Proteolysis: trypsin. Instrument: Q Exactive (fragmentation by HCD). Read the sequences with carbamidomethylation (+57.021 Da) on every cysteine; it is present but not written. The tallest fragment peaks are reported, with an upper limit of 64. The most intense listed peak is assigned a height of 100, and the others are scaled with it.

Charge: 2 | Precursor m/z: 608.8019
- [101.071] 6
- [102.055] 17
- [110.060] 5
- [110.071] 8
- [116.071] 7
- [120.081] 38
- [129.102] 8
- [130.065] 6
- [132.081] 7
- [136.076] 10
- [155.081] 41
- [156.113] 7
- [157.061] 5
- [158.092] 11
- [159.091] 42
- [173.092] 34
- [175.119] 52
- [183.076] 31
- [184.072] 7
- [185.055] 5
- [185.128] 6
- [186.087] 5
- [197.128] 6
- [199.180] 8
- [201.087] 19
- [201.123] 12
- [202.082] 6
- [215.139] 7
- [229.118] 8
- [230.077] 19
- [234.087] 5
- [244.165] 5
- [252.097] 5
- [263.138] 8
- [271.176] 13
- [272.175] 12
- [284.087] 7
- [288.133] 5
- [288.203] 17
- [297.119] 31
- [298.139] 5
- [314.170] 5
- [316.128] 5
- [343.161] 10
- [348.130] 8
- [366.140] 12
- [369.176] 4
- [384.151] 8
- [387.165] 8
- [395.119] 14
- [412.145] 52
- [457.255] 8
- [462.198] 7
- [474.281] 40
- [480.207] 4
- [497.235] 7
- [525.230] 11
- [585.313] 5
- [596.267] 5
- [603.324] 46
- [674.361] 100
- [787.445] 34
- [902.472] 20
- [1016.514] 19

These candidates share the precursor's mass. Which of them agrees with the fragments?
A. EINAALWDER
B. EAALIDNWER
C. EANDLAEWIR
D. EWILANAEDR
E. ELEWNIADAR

C
b and y ions matched to peaks: 1 for A, 3 for B, 9 for C, 2 for D and 1 for E.

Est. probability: 99%
Fragment matches:
ion	m/z
y1	175.12
y2	288.20
y3	474.28
y4	603.32
y5	674.36
y6	787.45
y7	902.47
y8	1016.51
b2	201.09
y1-NH3	158.09
y2-NH3	271.18
y3-NH3	457.26
y4-H2O	585.31
b2-H2O	183.08
b3-H2O	297.12
b4-H2O	412.15
b5-H2O	525.23
b6-H2O	596.27
a1	102.06
a2	173.09
internal-LA	185.13
internal-AN	186.09
internal-DL-CO	201.12
internal-ND-CO	202.08
internal-DL	229.12
internal-ND	230.08
internal-EW-CO	288.13
internal-LAE	314.17
internal-EW	316.13
internal-NDL	343.16
internal-AEW	387.17
immonium W	159.09